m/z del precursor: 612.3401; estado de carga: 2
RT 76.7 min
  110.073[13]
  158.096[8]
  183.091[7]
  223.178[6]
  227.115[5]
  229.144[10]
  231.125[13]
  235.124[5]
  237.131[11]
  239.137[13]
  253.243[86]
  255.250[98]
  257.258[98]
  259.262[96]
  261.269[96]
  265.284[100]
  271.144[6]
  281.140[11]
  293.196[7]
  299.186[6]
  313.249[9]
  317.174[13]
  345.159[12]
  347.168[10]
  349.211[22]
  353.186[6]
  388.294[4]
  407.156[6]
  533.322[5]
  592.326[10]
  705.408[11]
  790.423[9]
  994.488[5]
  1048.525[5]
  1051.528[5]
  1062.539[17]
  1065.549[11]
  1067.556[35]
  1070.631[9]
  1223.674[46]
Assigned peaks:
y7	790.423
b3 +[TMTpro]-EAS	592.326
b4 +L	705.408
precursor	1223.674
Candidate peptides:
  [TMTpro]-EASLC[Carbamidomethyl]ALR, probability 90%
Modified residues: a TMTpro tag on the N-terminus and carbamidomethylation on C5; Chemical formula: C45[13C]7H91N13[15N]2O16S; Mass error: -0.7 ppm; Explained intensity: 8%; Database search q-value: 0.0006

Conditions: The analysed material came from Cricetulus griseus. The enzyme used for digestion was trypsin. The measurements were made on timsTOF Pro.